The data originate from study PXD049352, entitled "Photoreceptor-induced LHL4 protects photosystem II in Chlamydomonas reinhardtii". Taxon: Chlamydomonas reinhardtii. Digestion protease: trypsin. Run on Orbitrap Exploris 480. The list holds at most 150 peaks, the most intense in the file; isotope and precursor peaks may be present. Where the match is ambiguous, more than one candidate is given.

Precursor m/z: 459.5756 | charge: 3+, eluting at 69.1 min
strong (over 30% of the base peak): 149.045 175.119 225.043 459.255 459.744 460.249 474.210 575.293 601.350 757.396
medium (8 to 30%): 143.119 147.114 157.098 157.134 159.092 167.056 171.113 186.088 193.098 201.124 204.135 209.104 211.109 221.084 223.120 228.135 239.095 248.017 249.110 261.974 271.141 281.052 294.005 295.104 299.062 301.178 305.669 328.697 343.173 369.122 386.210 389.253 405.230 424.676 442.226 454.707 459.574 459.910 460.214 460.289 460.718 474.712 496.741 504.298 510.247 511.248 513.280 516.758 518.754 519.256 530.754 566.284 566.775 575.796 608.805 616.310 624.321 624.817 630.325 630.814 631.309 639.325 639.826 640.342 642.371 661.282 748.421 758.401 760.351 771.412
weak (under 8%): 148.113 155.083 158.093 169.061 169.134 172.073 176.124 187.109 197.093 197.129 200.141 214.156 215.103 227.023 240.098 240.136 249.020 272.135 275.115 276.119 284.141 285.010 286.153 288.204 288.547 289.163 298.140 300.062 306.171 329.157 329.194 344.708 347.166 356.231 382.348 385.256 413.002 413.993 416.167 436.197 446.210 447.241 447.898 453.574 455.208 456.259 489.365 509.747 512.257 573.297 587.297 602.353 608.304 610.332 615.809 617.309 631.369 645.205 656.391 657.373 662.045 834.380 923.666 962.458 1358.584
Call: not identified
Observed mass: 1375.705 Da